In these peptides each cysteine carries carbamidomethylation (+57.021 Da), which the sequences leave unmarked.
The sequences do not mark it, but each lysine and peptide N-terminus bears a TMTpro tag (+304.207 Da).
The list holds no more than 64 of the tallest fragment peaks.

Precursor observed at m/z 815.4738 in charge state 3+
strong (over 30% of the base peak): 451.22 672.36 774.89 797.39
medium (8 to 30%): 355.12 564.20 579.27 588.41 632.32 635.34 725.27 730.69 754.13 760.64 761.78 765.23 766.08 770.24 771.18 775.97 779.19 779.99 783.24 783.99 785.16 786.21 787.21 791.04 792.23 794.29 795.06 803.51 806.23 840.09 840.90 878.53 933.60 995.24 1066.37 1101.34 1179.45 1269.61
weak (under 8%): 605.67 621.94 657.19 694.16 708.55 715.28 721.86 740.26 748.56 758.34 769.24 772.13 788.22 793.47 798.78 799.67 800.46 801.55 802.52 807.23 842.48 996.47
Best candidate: LDVPISGDPAPTVIWQK (confidence 99%)
Mass error: +1.0 ppm; Share of listed intensity explained: 34%; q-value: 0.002; Organism: Homo sapiens; Stretches of unproven order: L1-V3, P4-I5, G7-D8, P9-A10, P11-V13
Fragment ions: 774.89 [b13-H2O²⁺]; 451.22 [y1]; 672.36 [y9²⁺]; 635.34 [b10²⁺]; 579.27 [y2]; 878.53 [y4]; 1269.61 [b10]; 765.23 [y3]; 840.90 [b14²⁺]; 783.99 [b13²⁺]; 588.41 [y7²⁺]; 632.32 [b3]; 933.60 [b15²⁺]; 725.27 [b12-H2O²⁺]; 842.48 [b5]; 758.34 [y11²⁺]

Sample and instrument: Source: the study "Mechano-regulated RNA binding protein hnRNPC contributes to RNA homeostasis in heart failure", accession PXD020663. This one is from Homo sapiens. Enzymatic digestion was performed using trypsin. Precursors were fragmented using CID; instrument: Orbitrap Fusion Lumos. MS2 resolution: low (0.5 m/z tolerance).